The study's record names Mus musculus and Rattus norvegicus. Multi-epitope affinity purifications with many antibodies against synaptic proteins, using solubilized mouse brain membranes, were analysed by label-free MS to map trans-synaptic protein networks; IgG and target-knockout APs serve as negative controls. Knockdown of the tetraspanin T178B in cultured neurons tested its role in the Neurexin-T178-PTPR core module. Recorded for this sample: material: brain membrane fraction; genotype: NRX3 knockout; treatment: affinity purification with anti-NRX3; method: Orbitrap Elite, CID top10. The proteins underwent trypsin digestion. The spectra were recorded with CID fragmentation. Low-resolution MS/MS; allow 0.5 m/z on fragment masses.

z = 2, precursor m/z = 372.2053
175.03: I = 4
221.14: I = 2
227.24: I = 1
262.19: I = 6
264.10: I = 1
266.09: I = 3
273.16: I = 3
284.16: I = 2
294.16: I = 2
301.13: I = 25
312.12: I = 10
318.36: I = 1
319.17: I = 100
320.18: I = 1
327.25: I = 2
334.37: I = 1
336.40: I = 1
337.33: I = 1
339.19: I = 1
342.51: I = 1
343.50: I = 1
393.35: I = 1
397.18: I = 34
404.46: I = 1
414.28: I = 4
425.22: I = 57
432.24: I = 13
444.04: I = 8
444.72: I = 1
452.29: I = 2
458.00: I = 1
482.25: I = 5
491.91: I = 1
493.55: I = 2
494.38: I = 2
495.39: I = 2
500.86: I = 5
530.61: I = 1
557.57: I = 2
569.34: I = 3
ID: (-17.03)-QSLLGSR
Estimated confidence: 0.99
Mods: cyclisation to pyroglutamate on the N-terminus; Molecular formula: C31H54N10O11; Precursor error: -1.8 ppm; Share of listed intensity explained: 73%; Bond coverage: 5 of 6; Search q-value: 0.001
Fragment ions:
175.03: I = 4 [y(1)]
221.14: I = 2 [n/a]
227.24: I = 1 [n/a]
262.19: I = 6 [y(2)]
264.10: I = 1 [n/a]
266.09: I = 3 [n/a]
273.16: I = 3 [y(5)^2+]
284.16: I = 2 [n/a]
294.16: I = 2 [b(3)-H2O]
301.13: I = 25 [y(3)-H2O]
312.12: I = 10 [b(3)]
318.36: I = 1 [n/a]
319.17: I = 100 [y(3)]
320.18: I = 1 [n/a]
327.25: I = 2 [n/a]
334.37: I = 1 [n/a]
336.40: I = 1 [n/a]
337.33: I = 1 [n/a]
339.19: I = 1 [n/a]
342.51: I = 1 [n/a]
343.50: I = 1 [n/a]
393.35: I = 1 [n/a]
397.18: I = 34 [n/a]
404.46: I = 1 [n/a]
414.28: I = 4 [y(4)-H2O]
425.22: I = 57 [b(4)]
432.24: I = 13 [y(4)]
444.04: I = 8 [n/a]
444.72: I = 1 [n/a]
452.29: I = 2 [n/a]
458.00: I = 1 [n/a]
482.25: I = 5 [b(5)]
491.91: I = 1 [n/a]
493.55: I = 2 [n/a]
494.38: I = 2 [n/a]
495.39: I = 2 [n/a]
500.86: I = 5 [n/a]
530.61: I = 1 [n/a]
557.57: I = 2 [n/a]
569.34: I = 3 [b(6)]